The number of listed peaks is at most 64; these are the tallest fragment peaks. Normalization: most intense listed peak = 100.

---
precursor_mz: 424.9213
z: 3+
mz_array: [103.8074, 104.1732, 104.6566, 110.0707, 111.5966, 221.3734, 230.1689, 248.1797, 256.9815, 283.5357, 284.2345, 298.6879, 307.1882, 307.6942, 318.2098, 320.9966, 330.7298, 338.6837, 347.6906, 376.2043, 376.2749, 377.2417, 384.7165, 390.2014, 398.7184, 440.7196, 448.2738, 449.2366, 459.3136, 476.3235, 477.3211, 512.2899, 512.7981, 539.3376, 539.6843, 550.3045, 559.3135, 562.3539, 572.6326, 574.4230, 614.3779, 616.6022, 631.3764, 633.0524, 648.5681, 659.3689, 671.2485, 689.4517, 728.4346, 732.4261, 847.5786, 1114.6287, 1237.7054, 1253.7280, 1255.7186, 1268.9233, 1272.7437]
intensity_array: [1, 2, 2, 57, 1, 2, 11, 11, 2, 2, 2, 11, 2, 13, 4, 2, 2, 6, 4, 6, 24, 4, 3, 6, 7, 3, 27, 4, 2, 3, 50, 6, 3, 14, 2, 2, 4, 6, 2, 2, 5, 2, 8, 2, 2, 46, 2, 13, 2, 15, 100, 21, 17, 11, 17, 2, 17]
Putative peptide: [+229.1629]-FAPNHTK[+229.1629] (99%)
Molecular formula: C53[13C]8H95N13[15N]2O14
Monoisotopic mass: 1271.7392 Da
Intensity explained: 49%
Bond coverage: 5 of 6
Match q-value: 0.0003
Peak identities: 110.0707 is immonium H; 230.1689 is tag ion; 298.6879 is y3-H2O++; 307.6942 is y3++; 376.2749 is y1; 377.2417 is b1; 390.2014 is b5-NH3++; 398.7184 is b5++; 448.2738 is b2; 449.2366 is b6++; 459.3136 is y2-H2O; 477.3211 is y2; 614.3779 is y3; 631.3764 is a4; 659.3689 is b4; 1272.7437 is prec

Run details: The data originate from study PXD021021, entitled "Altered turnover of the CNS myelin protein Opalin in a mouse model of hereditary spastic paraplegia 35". Species: Mus musculus. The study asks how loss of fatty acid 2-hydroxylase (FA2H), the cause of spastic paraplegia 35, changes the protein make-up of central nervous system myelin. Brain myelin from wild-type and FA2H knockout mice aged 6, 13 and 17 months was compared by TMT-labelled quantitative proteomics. Enzyme: trypsin. Tandem mass spectra were obtained on LTQ Orbitrap Velos. The peak lists were processed by MaxQuant, which moves fragments of known charge to their 1+ m/z.